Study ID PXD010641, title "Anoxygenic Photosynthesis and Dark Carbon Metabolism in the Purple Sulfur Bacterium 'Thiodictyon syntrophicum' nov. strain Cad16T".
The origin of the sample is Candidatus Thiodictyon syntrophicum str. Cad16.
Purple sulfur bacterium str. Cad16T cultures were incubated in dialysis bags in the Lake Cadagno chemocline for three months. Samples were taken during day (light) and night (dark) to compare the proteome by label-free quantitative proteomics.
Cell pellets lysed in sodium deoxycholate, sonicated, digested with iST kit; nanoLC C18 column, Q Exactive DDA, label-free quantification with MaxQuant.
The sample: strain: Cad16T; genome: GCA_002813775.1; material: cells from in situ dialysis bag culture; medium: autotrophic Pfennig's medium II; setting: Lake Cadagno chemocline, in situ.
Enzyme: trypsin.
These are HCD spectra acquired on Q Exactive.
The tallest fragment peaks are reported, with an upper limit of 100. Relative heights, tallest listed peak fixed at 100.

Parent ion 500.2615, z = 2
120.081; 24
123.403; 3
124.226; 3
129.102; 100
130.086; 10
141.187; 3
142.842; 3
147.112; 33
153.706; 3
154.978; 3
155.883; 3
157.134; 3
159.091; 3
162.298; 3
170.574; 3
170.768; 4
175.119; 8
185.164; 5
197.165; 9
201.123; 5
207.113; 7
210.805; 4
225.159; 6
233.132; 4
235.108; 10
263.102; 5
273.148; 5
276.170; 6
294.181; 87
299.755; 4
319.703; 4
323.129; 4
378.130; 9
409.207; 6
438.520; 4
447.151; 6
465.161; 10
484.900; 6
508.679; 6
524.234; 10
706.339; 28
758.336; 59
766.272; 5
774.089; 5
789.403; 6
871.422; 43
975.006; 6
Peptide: KLSFDDFK - very high, 99%
Formula: C47H70N10O14 | Calculated monoisotopic mass: 998.5073 Da | Error: +1.1 ppm | Bonds covered: 6 of 7 | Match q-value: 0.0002 | Source protein: Ketoreductase domain-containing protein (THSYN_19515, A0A2K8UBJ6) | Residues: 112-119 | Organism: Candidatus Thiodictyon | Order not fixed by the main ion series: S3-F4
Matched peaks: 129.10 [y1-H2O]; 294.18 [y2]; 758.34 [y6]; 871.42 [y7]; 147.11 [y1]; 706.34 [b6]; 120.08 [imm. F]; 235.11 [int(SF)]; 465.16 [int(SFDD)]; 130.09 [y1-NH3]; 524.23 [y4]; 378.13 [int(FDD)]; 207.11 [int(SF-CO)]; 225.16 [b2-NH3]; 276.17 [y2-H2O]; 409.21 [y3]; 263.10 [int(FD)]; 201.12 [int(LS)]